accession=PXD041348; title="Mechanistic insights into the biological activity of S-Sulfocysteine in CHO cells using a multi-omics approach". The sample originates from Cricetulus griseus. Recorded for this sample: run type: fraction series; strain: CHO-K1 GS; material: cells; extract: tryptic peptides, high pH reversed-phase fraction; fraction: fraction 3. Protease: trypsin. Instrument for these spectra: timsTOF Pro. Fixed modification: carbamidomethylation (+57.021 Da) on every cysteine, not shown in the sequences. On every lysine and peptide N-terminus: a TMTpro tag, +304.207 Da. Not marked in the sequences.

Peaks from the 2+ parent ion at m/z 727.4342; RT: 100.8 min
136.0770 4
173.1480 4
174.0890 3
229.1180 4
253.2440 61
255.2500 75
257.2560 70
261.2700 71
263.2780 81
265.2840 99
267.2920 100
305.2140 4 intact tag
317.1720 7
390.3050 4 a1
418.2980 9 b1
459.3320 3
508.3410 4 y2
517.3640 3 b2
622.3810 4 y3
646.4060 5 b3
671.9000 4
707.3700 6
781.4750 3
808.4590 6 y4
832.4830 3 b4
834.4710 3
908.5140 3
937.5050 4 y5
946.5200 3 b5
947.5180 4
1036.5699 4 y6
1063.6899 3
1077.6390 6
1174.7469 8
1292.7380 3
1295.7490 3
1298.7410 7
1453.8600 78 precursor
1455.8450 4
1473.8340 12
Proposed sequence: IVEWNGK
Posterior probability: 90%
Alternative assignments: n/a
Chemical formula: C55[13C]14H110N12[15N]4O17 | Matched intensity: 17% | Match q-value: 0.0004